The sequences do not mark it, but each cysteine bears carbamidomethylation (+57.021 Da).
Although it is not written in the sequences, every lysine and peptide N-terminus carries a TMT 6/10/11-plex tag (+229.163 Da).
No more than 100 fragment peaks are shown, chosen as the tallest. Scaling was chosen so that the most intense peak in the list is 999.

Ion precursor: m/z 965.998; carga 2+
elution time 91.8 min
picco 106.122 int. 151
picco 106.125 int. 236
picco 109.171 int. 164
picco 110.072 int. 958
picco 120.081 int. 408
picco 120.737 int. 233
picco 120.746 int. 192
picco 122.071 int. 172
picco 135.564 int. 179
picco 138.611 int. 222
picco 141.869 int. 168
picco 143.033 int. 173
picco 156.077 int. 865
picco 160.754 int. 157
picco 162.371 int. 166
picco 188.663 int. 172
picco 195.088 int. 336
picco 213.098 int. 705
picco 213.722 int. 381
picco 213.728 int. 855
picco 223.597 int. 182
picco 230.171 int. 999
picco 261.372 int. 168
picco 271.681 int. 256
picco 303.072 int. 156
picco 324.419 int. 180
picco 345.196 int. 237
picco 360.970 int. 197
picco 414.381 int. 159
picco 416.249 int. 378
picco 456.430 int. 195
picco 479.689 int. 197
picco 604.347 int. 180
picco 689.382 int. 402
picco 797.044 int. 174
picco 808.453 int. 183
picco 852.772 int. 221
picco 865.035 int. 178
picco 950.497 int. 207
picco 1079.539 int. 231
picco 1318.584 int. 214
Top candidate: WVSSFNEVGEQLLGH
Estimated confidence: good, 85%
PTMs: only the fixed ones
Molecular formula: C85[13C]4H132N21[15N]O26
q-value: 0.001
Observed mass: 1929.981 Da
Specificity: one end was not made by the enzyme
Annotation:
cleaved tag	230.171
immonium H	110.072
y1	156.077
y2	213.098
immonium F	120.081
b4	689.382
b1	416.249
y2-H2O	195.088
b7	1079.539
b6	950.497

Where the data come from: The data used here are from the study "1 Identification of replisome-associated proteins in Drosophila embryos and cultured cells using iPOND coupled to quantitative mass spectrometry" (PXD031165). The sample originates from Drosophila melanogaster. Sample details: material: whole embryos; time: 3-5 h after egg laying (post-MZT); extract: iPOND streptavidin pull-down of EdU-labelled nascent chromatin; multiplexed conditions: EdU pulse and thymidine chase replicates. Protease: trypsin. Fragmentation | HCD.